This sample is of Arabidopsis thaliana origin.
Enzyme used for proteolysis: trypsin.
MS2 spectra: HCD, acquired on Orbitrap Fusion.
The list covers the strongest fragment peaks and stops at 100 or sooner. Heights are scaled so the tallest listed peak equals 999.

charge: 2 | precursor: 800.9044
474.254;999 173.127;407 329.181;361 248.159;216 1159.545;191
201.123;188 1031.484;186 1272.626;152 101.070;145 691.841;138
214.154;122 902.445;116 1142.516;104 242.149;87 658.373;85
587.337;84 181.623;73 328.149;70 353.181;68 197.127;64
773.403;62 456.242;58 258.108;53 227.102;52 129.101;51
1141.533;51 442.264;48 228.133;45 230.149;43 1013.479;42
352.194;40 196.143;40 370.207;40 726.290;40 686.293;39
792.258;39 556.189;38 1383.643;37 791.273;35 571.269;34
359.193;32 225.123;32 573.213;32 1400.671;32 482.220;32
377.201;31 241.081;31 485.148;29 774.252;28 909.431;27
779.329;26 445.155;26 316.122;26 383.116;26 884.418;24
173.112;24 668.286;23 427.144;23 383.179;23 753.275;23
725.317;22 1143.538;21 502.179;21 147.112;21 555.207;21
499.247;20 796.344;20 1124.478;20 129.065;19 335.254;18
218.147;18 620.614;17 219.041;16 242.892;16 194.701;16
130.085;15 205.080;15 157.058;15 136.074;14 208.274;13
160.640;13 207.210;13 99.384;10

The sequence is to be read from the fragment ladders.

For precursor m/z 800.9044 and charge 2+: neutral mass 1599.794 Da.

The y series goes from the C-terminus, and its starting value is water plus a proton (19.018):
y1 147.112: +128.094 = K
y2 248.159: +101.047 = T
y3 377.201: +129.042 = E
y4 474.254: +97.053 = P
y5 587.337: +113.083 = L/I
y6 658.373: +71.036 = A
y7 773.403: +115.030 = D
y8 902.445: +129.042 = E
y9 1031.484: +129.039 = E
y10 1159.545: +128.061 = Q
y11 1272.626: +113.081 = L/I
Spacing between the final y ion and MH+: 328.18 = a gap, not read here

Stepping through the b ions from the N-terminus, beginning from a proton (1.007):
b2 201.123: +200.116 = a gap that may be L/I + S, or T + V (this step gives no order)
b3 329.181: +128.058 = Q
b4 442.264: +113.083 = L/I

These steps get as far as [gap 200.116]QLQEEDALPETK, leaving the gaps open. L stands for leucine or isoleucine, which have the same mass.

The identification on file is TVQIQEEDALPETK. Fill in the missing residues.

200.116: TV, 200.116 by calculation
Its calculated mass is 1599.799 Da, and the precursor gives 1599.794.

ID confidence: 0.99
Ions assigned: 101.070 (Q immonium), 129.101 (y1-H2O), 130.085 (y1-NH3), 147.112 (y1), 173.127 (a2), 201.123 (b2), 214.154 (int(QI-CO)), 227.102 (int(PE)), 228.133 (int(VQ)), 230.149 (y2-H2O), 242.149 (int(QI)), 248.159 (y2), 258.108 (int(QE)), 328.149 (int(PET)), 329.181 (b3), 359.193 (y3-H2O), 370.207 (int(QIQ)), 377.201 (y3), 442.264 (b4), 445.155 (int(EEDA)), 456.242 (y4-H2O), 474.254 (y4), 499.247 (int(QIQE)), 502.179 (int(QEED)), 571.269 (y10-H2O^2), 587.337 (y5), 658.373 (y6), 691.841 (y12-H2O^2), 773.403 (y7), 902.445 (y8), 1013.479 (y9-H2O), 1031.484 (y9), 1141.533 (y10-H2O), 1142.516 (y10-NH3), 1159.545 (y10), 1272.626 (y11)